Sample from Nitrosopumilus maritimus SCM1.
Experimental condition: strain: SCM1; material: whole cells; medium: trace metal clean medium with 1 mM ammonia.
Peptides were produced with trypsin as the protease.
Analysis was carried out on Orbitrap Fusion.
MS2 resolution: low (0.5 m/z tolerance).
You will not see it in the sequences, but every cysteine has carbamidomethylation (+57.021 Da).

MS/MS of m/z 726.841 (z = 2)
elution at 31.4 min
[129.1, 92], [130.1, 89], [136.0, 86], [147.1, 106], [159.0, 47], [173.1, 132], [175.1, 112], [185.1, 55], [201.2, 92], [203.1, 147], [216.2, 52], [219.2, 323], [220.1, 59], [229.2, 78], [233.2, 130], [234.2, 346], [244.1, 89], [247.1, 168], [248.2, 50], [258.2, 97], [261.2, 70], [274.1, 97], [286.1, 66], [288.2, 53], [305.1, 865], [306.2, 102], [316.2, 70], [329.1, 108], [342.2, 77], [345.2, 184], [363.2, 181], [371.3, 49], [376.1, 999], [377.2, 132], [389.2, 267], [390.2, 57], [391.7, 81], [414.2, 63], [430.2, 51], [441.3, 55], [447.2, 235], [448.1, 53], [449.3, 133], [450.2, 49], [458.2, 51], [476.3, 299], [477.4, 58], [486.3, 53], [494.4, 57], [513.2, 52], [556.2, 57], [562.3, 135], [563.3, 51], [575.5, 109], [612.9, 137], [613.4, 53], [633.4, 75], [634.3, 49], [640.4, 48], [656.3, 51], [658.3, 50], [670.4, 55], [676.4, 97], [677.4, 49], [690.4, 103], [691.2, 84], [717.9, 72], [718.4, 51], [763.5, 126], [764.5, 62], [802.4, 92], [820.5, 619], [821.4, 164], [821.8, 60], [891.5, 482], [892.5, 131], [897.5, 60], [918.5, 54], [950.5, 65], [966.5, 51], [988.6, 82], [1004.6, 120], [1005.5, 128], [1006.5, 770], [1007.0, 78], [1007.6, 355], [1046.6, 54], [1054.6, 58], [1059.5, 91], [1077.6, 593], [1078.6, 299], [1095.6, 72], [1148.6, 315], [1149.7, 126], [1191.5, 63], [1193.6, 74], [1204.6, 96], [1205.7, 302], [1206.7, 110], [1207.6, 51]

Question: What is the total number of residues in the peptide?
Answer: Peptide length = 14 residues.

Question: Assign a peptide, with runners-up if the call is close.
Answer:
* (+42.01)-MMAADAGSTVLESK, 99%

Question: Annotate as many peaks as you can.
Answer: 376.1 -> b3; 305.1 -> b2; 1006.5 -> y10; 820.5 -> y8; 1077.6 -> y11; 891.5 -> y9; 234.2 -> y2; 1148.6 -> y12; 476.3 -> y4; 1078.6 -> y11 iso1; 447.2 -> b4; 345.2 -> y3-H2O; 363.2 -> y3; 821.4 -> y8 iso1; 562.3 -> b5; 377.2 -> b3 iso1; 892.5 -> y9 iso1; 1149.7 -> y12 iso1; 763.5 -> y7; 575.5 -> y5; 147.1 -> y1; 690.4 -> b7; 676.4 -> y6; 129.1 -> y1-H2O; 802.4 -> y8-H2O; 1059.5 -> y11-H2O; 988.6 -> y10-H2O; 633.4 -> b6; 717.9 -> p-H2O^2; 764.5 -> y7 iso1; 477.4 -> y4 iso1; 448.1 -> b4 iso1; 216.2 -> y2-H2O; 458.2 -> y4-H2O; 563.3 -> b5 iso1; 658.3 -> y6-H2O; 677.4 -> y6 iso1; 640.4 -> y13^2

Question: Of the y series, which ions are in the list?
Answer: y1, y2, y3, y4, y5, y6, y7, y8, y9, y10, y11, y12 and y13.